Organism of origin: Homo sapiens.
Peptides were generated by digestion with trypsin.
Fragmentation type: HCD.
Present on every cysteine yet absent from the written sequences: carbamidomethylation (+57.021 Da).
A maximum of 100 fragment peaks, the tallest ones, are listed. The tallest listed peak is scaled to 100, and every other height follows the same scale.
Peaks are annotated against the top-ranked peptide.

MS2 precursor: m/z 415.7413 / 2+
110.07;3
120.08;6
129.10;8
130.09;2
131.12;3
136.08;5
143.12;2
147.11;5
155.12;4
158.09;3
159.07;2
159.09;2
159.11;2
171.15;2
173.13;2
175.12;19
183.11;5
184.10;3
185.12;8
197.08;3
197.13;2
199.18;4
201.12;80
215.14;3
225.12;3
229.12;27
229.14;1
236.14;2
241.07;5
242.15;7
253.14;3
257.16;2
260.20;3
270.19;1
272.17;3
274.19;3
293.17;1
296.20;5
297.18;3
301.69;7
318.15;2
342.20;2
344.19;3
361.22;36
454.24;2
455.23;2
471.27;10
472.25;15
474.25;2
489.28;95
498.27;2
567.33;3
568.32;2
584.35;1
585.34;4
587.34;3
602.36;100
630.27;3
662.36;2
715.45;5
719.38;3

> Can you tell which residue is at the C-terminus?
R (arginine).

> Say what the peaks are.
y1 175.12, y2 274.19, y3 361.22, y4 489.28, y5 602.36, y5^2+ 301.69, y6 715.45, b2 229.12, b3 342.20, y1-NH3 158.09, y2-NH3 257.16, y3-NH3 344.19, y4-H2O 471.27, y4-NH3 472.25, y4-H2O^2+ 236.14, y5-H2O 584.35, y5-NH3 585.34, y5-NH3^2+ 293.17, a2 201.12, internal-IQ 242.15

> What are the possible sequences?
1) N[Deamidated]LIQSVR (prob. 99%)